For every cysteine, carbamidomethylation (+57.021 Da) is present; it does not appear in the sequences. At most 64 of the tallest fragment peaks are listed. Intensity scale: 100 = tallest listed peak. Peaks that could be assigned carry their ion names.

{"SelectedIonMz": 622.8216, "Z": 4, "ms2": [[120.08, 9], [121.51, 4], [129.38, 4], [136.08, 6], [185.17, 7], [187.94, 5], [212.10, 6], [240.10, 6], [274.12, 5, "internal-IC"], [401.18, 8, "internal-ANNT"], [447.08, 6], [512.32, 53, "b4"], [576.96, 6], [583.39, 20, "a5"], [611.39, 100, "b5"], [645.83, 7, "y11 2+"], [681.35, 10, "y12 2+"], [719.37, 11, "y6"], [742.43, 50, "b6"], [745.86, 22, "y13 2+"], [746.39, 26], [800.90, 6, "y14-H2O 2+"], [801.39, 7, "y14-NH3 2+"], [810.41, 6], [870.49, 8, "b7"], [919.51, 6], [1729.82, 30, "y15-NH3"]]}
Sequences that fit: {"RILEVMQQEANNTNKGEICLK": "good"}
Precursor mass error: -0.0 ppm
Intensity explained: 78%
Bonds covered: 8 of 20
Protein match: Insulin-like growth factor 2 mRNA-binding protein 1 isoform X1 (LOC113494044, A0A7E5VI30)
Protein positions: 202-222
Precursor neutral mass: 2487.257 Da

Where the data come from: Species listed for the study: Spodoptera frugiperda and Trichoplusia ni. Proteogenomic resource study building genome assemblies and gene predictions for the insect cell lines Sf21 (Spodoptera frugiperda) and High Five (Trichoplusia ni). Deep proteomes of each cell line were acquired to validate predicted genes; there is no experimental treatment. Experimental condition: strain: High Five; material: cells; extract: tryptic peptides, high pH reversed-phase prefractionated; method: MaxQuant Andromeda peak list, HCD FTMS. Digestion of the proteins employed trypsin. The peak lists were processed by MaxQuant, which moves fragments of known charge to their 1+ m/z.